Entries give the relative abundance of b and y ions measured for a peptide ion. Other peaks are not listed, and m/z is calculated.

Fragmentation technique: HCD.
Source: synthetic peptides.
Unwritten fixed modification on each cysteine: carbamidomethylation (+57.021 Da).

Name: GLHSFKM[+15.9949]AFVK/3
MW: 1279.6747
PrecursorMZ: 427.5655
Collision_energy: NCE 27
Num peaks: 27
147.113 58 y1
171.113 21 b2
246.181 27 y2
306.165 8 y5(2+)
308.172 47 b3
335.687 15 b6(2+)
370.212 11 y6(2+)
393.250 20 y3
395.204 26 b4
409.205 10 b7(2+)
443.746 9 y7(2+)
444.723 21 b8(2+)
464.287 49 y4
487.262 61 y8(2+)
518.258 24 b9(2+)
542.272 17 b5
555.792 100 y9(2+)
567.792 9 b10(2+)
611.322 36 y5
612.334 11 y10(2+)
670.367 18 b6
739.417 8 y6
817.403 2 b7
886.486 5 y7
888.440 5 b8
973.518 7 y8
1035.508 3 b9

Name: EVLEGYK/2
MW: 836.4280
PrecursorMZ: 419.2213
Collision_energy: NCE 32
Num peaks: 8
147.113 59 y1
229.118 11 b2
305.166 20 y5(2+)
310.176 14 y2
367.198 100 y3
496.240 86 y4
609.324 94 y5
708.393 6 y6

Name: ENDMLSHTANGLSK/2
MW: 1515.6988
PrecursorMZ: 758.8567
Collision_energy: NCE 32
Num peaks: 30
147.113 29 y1
234.145 89 y2
244.093 9 b2
347.229 8 y3
359.120 93 b3
404.250 21 y4
414.222 8 y8(2+)
457.738 10 y9(2+)
490.160 19 b4
514.280 8 y10(2+)
518.293 22 y5
557.235 2 b10(2+)
579.800 14 y11(2+)
585.746 3 b11(2+)
589.330 33 y6
603.244 5 b5
637.314 15 y12(2+)
690.378 51 y7
694.335 11 y13(2+)
827.437 42 y8
914.469 100 y9
928.383 10 b8
999.420 5 b9
1027.553 36 y10
1113.463 7 b10
1158.594 8 y11
1170.484 15 b11
1273.620 9 y12
1283.568 10 b12
1370.600 3 b13

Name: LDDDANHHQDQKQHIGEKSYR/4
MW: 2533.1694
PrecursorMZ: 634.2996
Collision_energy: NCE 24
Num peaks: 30
175.119 2 y1
229.118 24 b2
344.145 4 b3
426.732 11 y7(2+)
458.581 9 y11(3+)
495.262 3 y8(2+)
523.718 4 b9(2+)
539.609 2 y13(3+)
553.309 2 y4
561.580 5 b14(3+)
581.231 8 b10(2+)
585.296 3 y14(3+)
599.275 22 b15(3+)
630.982 7 y15(3+)
661.296 3 b17(3+)
668.996 5 y16(3+)
687.368 7 y11(2+)
692.675 9 y17(3+)
731.018 20 y18(3+)
739.373 18 y6
744.881 5 y12(2+)
769.360 98 y19(3+)
781.311 2 b7
787.360 4 b20(3+)
807.702 100 y20(3+)
808.911 5 y13(2+)
841.867 8 b14(2+)
852.457 4 y7
877.440 3 y14(2+)
1161.456 4 b10

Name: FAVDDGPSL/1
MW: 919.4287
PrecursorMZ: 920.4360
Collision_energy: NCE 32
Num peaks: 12
219.113 58 b2
219.134 12 y2
316.187 100 y3
318.181 8 b3
373.208 43 y4
433.208 12 b4
488.235 14 y5
548.235 13 b5
603.262 19 y6
605.257 10 b6
702.330 9 y7
789.341 5 b8

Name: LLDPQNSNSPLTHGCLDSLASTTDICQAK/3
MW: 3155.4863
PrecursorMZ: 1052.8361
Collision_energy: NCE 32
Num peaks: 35
147.113 16 y1
218.150 16 y2
227.175 44 b2
342.202 43 b3
346.208 15 y3
506.239 68 y4
567.314 8 b5
619.323 53 y5
681.357 5 b6
709.357 5 b13(2+)
734.350 28 y6
768.389 11 b7
835.398 30 y7
882.432 5 b8
936.445 38 y8
938.930 12 y17(2+)
969.464 6 b9
975.455 6 b18(2+)
989.454 14 y18(2+)
1023.478 78 y9
1094.515 100 y10
1094.522 100 y20(2+)
1138.038 12 y21(2+)
1195.060 9 y22(2+)
1207.599 15 y11
1238.576 16 y23(2+)
1294.631 31 y12
1295.597 40 y24(2+)
1408.153 15 y26(2+)
1409.658 38 y13
1465.666 5 y27(2+)
1522.742 11 y14
1682.772 4 y15
1739.794 9 y16
1876.853 5 y17

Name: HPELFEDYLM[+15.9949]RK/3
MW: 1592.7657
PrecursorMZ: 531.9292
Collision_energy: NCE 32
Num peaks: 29
147.113 10 y1
235.119 52 b2
282.170 13 y4(2+)
303.214 13 y2
312.661 2 b5(2+)
363.702 59 y5(2+)
364.162 8 b3
377.182 2 b6(2+)
421.215 19 y6(2+)
434.695 1 b7(2+)
450.249 48 y3
477.246 53 b4
485.737 5 y7(2+)
559.271 12 y8(2+)
563.333 53 y4
615.813 26 y9(2+)
624.314 45 b5
680.334 25 y10(2+)
724.337 2 b11(2+)
726.397 30 y5
728.861 100 y11(2+)
753.357 15 b6
841.424 30 y6
868.384 51 b7
970.466 20 y7
1031.447 16 b8
1117.535 14 y8
1230.619 10 y9
1359.661 2 y10

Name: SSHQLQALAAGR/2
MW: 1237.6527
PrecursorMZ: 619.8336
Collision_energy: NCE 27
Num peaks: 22
175.071 1 b2
175.119 4 y1
232.140 5 y2
303.178 8 y3
312.130 23 b3
374.215 14 y4
440.189 32 b4
464.272 2 y9(2+)
487.299 9 y5
532.802 100 y10(2+)
553.273 21 b5
558.336 21 y6
576.318 8 y11(2+)
681.331 9 b6
686.394 39 y7
752.369 7 b7
799.478 46 y8
865.453 5 b8
927.537 41 y9
936.490 4 b9
1007.527 3 b10
1064.596 1 y10

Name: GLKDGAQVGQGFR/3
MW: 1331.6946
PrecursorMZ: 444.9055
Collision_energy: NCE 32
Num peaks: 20
171.113 7 b2
175.119 14 y1
271.650 2 b6(2+)
322.187 6 y2
335.680 6 b7(2+)
379.209 28 y3
385.214 4 b8(2+)
396.212 1 y7(2+)
413.725 1 b9(2+)
414.235 4 b4
471.256 4 b5
507.267 21 y4
542.293 22 b6
564.289 100 y5
581.802 6 y11(2+)
663.357 30 y6
670.352 27 b7
769.420 2 b8
791.416 3 y7
1034.501 2 y10

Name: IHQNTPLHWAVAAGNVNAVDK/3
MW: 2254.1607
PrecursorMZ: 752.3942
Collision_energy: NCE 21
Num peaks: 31
147.113 13 y1
251.150 43 b2
262.140 17 y2
379.209 11 b3
432.245 8 y4
471.251 33 b8(2+)
546.288 12 y5
564.291 42 b9(2+)
564.804 19 y12(2+)
594.299 8 b5
599.809 72 b10(2+)
649.344 90 b11(2+)
684.862 90 b12(2+)
691.352 9 b6
720.381 100 b13(2+)
748.891 17 b14(2+)
759.400 16 y7
804.436 9 b7
805.913 13 b15(2+)
816.421 66 y8
831.442 19 y16(2+)
855.447 12 b16(2+)
887.458 43 y9
941.495 15 b8
958.495 64 y10
997.521 14 b19(2+)
1003.016 47 y19(2+)
1057.564 30 y11
1071.546 9 y20(2+)
1128.601 19 y12
1314.680 14 y13